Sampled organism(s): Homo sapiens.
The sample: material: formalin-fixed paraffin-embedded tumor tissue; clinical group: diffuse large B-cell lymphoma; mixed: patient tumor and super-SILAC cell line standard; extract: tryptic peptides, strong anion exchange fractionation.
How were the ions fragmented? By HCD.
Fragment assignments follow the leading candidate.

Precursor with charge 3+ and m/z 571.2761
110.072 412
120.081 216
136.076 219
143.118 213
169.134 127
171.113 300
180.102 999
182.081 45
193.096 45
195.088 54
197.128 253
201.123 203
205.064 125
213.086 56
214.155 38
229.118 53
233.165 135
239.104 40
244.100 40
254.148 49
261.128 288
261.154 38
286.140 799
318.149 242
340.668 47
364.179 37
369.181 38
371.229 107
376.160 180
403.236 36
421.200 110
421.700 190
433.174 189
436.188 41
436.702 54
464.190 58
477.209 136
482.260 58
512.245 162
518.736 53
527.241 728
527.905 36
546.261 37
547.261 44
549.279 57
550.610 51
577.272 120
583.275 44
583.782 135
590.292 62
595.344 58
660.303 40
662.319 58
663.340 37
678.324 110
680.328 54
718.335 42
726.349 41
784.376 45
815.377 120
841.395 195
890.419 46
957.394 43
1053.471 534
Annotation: 110.072 [imm(H)]; 136.076 [imm(Y)]; 182.081 [y1]; 197.128 [b2-CH4SO]; 239.104 [y2]; 254.148 [b3-CH4SO]; 261.128 [b2]; 286.140 [int GLD]; 318.149 [b3]; 364.179 [y6^2+]; 376.160 [y3]; 421.200 [y8^2+]; 433.174 [int M(ox)GLD]; 464.190 [int PDGGH]; 477.209 [y4]; 482.260 [b5-CH4SO]; 527.241 [y10^2+]; 546.261 [b5]; 577.272 [int PDGGHL]; 583.782 [y11^2+]; 590.292 [y5]; 595.344 [b6-CH4SO]; 726.349 [y14^2+]; 784.376 [y7]; 841.395 [y8]; 1053.471 [y10]
Candidate: IM(ox)GLDLPDGGHLTHGY (prob. 0.99)
Mods: oxidation on M2 | Chemical formula: C75H114N20O24S | Calculated monoisotopic mass: 1710.8036 Da | Precursor mass error: +1.7 ppm | Source protein: Serine hydroxymethyltransferase, mitochondrial (SHMT2, P34897) | Position in protein: 161-176 | Protein's organism: Homo sapiens | Stretches of unproven order: I1-M2, L4-D5, P7-D8